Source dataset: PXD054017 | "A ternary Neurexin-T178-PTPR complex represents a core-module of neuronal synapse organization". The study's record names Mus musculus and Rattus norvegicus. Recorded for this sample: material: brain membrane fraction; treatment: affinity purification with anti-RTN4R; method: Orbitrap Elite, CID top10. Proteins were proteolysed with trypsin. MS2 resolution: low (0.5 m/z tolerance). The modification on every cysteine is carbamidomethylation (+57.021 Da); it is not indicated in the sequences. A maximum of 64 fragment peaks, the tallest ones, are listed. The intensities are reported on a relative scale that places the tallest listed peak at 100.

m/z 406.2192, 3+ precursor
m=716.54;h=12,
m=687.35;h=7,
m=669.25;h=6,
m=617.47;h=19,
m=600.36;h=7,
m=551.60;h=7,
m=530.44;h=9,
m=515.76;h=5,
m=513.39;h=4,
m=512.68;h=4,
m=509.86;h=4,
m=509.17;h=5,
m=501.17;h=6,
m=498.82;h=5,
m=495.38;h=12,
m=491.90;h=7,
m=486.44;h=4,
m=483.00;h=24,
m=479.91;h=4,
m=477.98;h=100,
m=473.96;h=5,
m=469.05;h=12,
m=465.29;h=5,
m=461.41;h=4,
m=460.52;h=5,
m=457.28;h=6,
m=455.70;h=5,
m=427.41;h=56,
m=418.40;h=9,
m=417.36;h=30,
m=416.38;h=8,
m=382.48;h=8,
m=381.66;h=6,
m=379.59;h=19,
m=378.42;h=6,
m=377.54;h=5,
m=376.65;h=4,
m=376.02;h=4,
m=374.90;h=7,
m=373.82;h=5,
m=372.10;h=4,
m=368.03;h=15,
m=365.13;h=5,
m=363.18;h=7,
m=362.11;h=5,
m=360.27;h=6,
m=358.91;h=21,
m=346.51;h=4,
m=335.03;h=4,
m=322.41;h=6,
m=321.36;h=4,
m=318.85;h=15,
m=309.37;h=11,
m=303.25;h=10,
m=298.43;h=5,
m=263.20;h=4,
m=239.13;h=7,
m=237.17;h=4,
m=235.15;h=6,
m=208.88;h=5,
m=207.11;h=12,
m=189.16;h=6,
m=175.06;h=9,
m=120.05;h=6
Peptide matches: {"[+27.9949]-SFTHVSINKR": "likely", "S[+27.9949]FTHVSINKR": "unlikely"}
Localization is not certain.
Observed mass: 1215.636 Da
Annotation, assuming the first: 175.06 -> y1 | 235.15 -> a2 | 263.20 -> b2 | 303.25 -> y2 | 309.37 -> y5(2+) | 358.91 -> y6(2+) | 368.03 -> y9(3+) | 417.36 -> y3 | 418.40 -> y3+i | 427.41 -> y7(2+) | 469.05 -> y8-18(2+) | 477.98 -> y8(2+) | 530.44 -> y4 | 600.36 -> b5 | 617.47 -> y5 | 687.35 -> b6 | 716.54 -> y6